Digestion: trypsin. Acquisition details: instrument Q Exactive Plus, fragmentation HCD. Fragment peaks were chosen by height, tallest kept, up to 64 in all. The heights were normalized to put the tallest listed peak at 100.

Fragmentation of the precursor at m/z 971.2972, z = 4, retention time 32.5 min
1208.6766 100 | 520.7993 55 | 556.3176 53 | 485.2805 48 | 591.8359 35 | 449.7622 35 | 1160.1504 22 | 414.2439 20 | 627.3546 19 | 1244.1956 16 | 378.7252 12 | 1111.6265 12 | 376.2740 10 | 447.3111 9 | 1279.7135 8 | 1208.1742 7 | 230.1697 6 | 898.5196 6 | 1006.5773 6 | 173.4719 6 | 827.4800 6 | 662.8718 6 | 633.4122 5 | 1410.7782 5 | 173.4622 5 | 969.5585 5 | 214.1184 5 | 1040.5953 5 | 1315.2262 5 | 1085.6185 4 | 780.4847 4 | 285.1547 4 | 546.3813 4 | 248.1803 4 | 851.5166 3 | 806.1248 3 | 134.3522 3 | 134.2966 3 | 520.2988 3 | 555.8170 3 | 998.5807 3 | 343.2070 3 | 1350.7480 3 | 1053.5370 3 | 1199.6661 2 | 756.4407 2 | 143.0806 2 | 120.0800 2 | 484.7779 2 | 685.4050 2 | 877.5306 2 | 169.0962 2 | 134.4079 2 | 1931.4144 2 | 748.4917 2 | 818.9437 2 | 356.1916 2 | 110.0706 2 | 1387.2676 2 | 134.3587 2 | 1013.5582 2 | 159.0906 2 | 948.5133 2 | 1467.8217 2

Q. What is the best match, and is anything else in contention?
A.
* (+229.16)-APTSVAAAAAAAAAAAPPPVK(+229.16)EEPEVSFAFSVAK(+229.16)	confident

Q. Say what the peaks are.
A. 376.2740 -> y1 | 447.3111 -> y2 | 546.3813 -> y3 | 633.4122 -> y4 | 780.4847 -> y5 | 851.5166 -> y6 | 998.5807 -> y7 | 1085.6185 -> y8 | 1410.7782 -> y11 | 1013.5582 -> y14 2+ | 1160.1504 -> y17 2+ | 1208.6766 -> y18 2+ | 806.1248 -> y18 3+ | 1244.1956 -> y19 2+ | 1279.7135 -> y20 2+ | 1315.2262 -> y21 2+ | 1350.7480 -> y22 2+ | 685.4050 -> b5 | 756.4407 -> b6 | 827.4800 -> b7 | 898.5196 -> b8 | 969.5585 -> b9 | 1040.5953 -> b10 | 1111.6265 -> b11 | 1199.6661 -> y18-H2O 2+ | 143.0806 -> int. AA | 169.0962 -> int. AP | 214.1184 -> int. AAA | 285.1547 -> int. AAAA | 748.4917 -> int. PPPVK(+229.16) | 877.5306 -> int. PPPVK(+229.16)E | 120.0800 -> imm. F | 230.1697 -> intact tag